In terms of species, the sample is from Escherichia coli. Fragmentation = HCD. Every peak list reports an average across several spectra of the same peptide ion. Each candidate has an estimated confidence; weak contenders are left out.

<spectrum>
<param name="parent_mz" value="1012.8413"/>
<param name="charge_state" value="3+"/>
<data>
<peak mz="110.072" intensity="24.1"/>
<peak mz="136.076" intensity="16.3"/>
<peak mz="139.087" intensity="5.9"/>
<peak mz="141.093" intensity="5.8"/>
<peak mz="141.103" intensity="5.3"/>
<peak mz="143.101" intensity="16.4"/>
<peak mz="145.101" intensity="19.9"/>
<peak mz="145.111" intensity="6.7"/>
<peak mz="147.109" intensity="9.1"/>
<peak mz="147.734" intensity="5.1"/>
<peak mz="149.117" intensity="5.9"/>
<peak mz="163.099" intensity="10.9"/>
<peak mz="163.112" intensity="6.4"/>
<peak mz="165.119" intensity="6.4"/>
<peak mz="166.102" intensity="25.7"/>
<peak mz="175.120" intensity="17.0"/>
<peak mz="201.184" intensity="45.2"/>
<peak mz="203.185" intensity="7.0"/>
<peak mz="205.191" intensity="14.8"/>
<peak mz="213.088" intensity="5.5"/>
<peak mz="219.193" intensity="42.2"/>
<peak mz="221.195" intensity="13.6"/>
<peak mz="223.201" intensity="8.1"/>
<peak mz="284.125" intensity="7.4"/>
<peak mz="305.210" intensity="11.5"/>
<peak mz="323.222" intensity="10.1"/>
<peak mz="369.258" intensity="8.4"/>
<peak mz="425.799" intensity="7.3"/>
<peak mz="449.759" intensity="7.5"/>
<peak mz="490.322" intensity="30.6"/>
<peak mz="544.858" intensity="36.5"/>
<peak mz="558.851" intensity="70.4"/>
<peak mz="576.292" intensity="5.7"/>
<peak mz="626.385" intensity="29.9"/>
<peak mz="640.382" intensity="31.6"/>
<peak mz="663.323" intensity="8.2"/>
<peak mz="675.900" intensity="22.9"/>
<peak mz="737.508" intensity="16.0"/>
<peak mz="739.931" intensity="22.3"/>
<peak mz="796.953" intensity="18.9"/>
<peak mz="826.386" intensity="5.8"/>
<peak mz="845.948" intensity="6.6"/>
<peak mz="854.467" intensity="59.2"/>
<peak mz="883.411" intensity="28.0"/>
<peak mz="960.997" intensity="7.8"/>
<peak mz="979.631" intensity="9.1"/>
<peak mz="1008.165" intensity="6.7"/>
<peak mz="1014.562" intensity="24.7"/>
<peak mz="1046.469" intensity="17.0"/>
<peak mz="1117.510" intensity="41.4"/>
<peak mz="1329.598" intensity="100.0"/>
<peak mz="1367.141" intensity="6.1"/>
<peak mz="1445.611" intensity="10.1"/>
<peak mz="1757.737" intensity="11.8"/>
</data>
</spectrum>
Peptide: (itraq8)-K(itraq8)LEHYAQNDPDAYGYSGALC(cam)R
ID confidence: 99%
Modified residues: an iTRAQ 8-plex tag on the N-terminus, an iTRAQ 8-plex tag on K1 and carbamidomethylation on C20
Chemical formula: C119[13C]14H202N36[15N]2O41S
Calculated mass: 3035.5021 Da
Share of listed intensity explained: 60%
Protein match: Serine/threonine kinase YeaG (yeaG, P0ACY3)
Order not shown by the fragments: P10-D11, G17-C20
Peak annotations: 1329.598 (y12); 558.851 (b4++); 854.467 (b9++); 1117.510 (y10); 640.382 (b5++); 490.322 (b3++); 883.411 (y8); 110.072 (immonium H); 675.900 (b6++); 739.931 (b7++); 796.953 (b8++); 175.120 (y1); 1046.469 (y9); 136.076 (immonium Y); 737.508 (b1); 1757.737 (y16); 305.210 (cleaved tag); 979.631 (b3); 369.258 (b1++); 663.323 (y6); 284.125 (internal PDA); 425.799 (b2++); 845.948 (b9-NH3++); 826.386 (y7); 576.292 (y5); 213.088 (internal DP)